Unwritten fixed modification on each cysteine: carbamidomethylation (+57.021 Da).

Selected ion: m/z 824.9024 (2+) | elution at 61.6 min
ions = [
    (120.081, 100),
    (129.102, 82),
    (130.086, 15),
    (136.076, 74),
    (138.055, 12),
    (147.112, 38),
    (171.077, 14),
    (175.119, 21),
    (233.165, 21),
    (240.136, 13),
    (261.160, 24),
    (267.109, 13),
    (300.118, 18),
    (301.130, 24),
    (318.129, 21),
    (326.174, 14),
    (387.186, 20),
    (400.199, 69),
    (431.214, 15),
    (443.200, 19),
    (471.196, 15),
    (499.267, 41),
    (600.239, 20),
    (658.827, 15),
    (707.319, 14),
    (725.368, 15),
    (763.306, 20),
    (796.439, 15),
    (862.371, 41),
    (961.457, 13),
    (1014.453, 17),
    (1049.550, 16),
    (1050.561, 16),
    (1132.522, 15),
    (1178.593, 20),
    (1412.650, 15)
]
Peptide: DAFHEYVVNGLQEK
Est. probability: 99%
Not ruled out: none in contention
Calculated monoisotopic mass: 1647.7893 Da | Share of listed intensity explained: 57% | Bond coverage: 7 of 13 | Source protein: Mannosylglycerate hydrolase MGH1-like glycoside hydrolase domain-containing protein (DPMN_008827, A0A9D4MVV2) | Location: 326-339 | Order not shown by the fragments: D1-H4, N9-G10, L11-E13
Ions assigned:
- immonium F, 120.081
- y1-H2O, 129.102
- y1-NH3, 130.086
- immonium Y, 136.076
- y1, 147.112
- int HE, 267.109
- y3-NH3, 387.186
- a4, 443.200
- b4, 471.196
- b5, 600.239
- b6, 763.306
- b7, 862.371
- b8, 961.457
- y9, 1049.550
- y9 M+1, 1050.561
- b10, 1132.522
- y10, 1178.593

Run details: Material from Dreissena polymorpha was analysed. The digest was prepared with trypsin. Source instrument: Q Exactive HF.